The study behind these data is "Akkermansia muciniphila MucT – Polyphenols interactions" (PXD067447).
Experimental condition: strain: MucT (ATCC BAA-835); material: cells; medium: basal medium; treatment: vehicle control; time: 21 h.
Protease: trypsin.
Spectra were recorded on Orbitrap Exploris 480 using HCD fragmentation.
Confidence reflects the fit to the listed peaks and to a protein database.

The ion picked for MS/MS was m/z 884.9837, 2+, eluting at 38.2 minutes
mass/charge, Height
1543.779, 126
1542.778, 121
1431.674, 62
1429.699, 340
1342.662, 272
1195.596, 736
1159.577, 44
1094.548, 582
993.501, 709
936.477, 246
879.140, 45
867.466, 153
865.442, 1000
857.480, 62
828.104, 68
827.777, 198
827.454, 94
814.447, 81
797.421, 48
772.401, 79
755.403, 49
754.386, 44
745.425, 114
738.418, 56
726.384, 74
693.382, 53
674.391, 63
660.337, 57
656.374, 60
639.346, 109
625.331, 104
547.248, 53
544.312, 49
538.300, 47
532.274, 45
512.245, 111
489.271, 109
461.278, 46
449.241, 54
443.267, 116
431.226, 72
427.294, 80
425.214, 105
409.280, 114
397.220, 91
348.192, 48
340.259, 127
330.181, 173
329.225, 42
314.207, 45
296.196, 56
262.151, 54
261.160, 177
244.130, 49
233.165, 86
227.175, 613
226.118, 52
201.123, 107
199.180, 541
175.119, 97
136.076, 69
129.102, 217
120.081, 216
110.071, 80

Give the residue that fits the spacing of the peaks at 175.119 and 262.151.
gap=87.032; residue=serine (S); residue mass=87.032

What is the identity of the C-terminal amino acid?
The residue is arginine (R).

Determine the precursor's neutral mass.
That works out to 1767.953 Da: (m/z − 1.00728) × 2.

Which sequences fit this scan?
LILSFTTGAPETLYSR (confidence 90%)

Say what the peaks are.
{"y1": 175.119, "y2": 262.151, "y3": 425.214, "y4": 538.300, "y5": 639.346, "y7": 865.442, "y8": 936.477, "y9": 993.501, "y10": 1094.548, "y11": 1195.596, "y12": 1342.662, "y13": 1429.699, "y14": 1542.778, "b2": 227.175, "b3": 340.259, "b4": 427.294, "b4-H2O": 409.280, "a2": 199.180, "internal LS": 201.123, "internal GAP": 226.118, "internal ILS-H2O": 296.196, "internal ILS": 314.207, "internal LSF-H2O": 330.181, "internal LSF": 348.192, "internal LSFT": 449.241, "internal ILSF": 461.278, "immonium F": 120.081, "immonium Y": 136.076, "y14 isotope": 1543.779}

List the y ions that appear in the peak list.
y1, y2, y3, y4, y5, y7, y8, y9, y10, y11, y12, y13 and y14.

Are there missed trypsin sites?
None were missed.